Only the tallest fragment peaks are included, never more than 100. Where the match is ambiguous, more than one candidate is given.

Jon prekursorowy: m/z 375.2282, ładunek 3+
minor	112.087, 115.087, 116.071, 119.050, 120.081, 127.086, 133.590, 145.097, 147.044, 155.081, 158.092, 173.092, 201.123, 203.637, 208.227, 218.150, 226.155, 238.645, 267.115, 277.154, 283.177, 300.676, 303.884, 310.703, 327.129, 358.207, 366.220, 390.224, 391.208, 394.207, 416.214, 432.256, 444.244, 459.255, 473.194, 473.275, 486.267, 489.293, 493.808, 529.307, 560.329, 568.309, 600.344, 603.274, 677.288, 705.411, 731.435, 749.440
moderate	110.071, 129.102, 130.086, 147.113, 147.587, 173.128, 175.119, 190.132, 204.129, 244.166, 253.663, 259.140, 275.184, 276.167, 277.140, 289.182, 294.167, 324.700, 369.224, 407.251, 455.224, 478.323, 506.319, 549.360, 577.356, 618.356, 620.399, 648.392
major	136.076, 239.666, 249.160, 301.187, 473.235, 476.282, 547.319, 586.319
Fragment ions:
ion	m/z
y1	175.119
y2	276.167
y4	476.282
y4^2	238.645
y5	547.319
y6	618.356
y9^2	493.808
b2	294.167
b2^2	147.587
b3	407.251
b3^2	204.129
b4	506.319
b4^2	253.663
b5	577.356
b5^2	289.182
b6	648.392
b6^2	324.700
b7	749.440
y1-NH3	158.092
y2-NH3	259.140
y3-NH3	358.207
y4-NH3	459.255
y5-H2O	529.307
y6-H2O	600.344
y6-H2O^2	300.676
b2-NH3	277.140
b3-NH3	390.224
b4-NH3	489.293
b5-NH3	560.329
b7-H2O	731.435
b7-H2O^2	366.220
a4	478.323
a5	549.360
a6	620.399
parent-H2O^3	369.224
int. AT-CO	145.097
int. AT-H2O	155.081
int. AT	173.092
int. TV-CO	173.128
int. TV	201.123
imm. H	110.071
imm. R-NH3	112.087
Top candidate: HRLVAATVTR
Confidence: firm
Formula: C48H86N18O13 | Error: +0.5 ppm | Intensity explained: 44% | Bonds covered: 9 of 9 | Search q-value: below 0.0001 | Protein: Obscurin (OBSCN, Q5VST9) | Protein positions: 853-862 | Organism: Homo sapiens | Precursor neutral mass: 1122.663 Da | Residues the ladder does not order: none
Probable co-eluting peptide: YLGDGPK, charge 2, m/z 375.20; its peaks: y1 147.113, y2 244.166, b2 277.154, y3 301.187, y4 416.214, y5 473.235, y6 586.319, b6 603.274

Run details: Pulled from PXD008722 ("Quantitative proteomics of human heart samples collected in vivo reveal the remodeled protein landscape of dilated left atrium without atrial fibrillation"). Material from Homo sapiens was analysed. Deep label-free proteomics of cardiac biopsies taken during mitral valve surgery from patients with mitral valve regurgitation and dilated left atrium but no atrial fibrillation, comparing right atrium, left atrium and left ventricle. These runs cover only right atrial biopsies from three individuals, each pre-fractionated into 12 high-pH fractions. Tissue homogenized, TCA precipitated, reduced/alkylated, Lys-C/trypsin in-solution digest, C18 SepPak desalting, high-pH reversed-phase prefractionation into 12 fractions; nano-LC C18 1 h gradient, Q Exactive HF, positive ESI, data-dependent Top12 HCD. Recorded for this sample: material: right atrium biopsy; clinical group: mitral valve regurgitation; fraction: 5. Protease for the digest: trypsin. The technique used to fragment the peptides was HCD.